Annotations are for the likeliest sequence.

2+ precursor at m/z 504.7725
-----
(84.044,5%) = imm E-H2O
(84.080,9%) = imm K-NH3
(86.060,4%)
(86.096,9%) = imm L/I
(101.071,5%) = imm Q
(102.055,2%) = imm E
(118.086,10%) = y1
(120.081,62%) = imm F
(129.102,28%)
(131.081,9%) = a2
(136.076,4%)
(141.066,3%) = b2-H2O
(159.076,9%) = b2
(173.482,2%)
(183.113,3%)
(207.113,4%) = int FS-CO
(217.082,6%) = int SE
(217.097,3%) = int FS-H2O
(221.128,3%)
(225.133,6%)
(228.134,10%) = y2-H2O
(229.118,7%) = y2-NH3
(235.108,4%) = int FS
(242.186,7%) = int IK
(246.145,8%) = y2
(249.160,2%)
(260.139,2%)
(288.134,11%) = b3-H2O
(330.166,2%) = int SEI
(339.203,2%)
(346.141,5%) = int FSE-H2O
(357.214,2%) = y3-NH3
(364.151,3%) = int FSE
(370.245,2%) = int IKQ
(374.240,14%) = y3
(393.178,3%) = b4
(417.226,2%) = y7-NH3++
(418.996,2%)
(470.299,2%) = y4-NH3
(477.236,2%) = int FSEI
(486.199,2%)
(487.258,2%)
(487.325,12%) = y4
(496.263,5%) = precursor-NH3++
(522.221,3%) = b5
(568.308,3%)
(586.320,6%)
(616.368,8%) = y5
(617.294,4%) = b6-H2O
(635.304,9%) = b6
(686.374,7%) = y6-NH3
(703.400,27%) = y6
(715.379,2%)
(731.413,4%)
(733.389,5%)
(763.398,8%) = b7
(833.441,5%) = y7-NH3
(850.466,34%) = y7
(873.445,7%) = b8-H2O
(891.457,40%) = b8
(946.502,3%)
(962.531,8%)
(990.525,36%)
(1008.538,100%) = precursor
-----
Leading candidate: GTFSEIKQV - 99%
Mods: none
Formula: C45H73N11O15
Calculated mass: 1007.5288 Da
Protein: E3 ubiquitin-protein ligase HECTD3 (HECTD3, Q5T447)
Location: 434-442
Order not shown by the fragments: G1-T2

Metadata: The sample was prepared from Homo sapiens. Data were acquired on peptides that had not been treated with a protease. Tandem mass spectra were obtained on Orbitrap Fusion.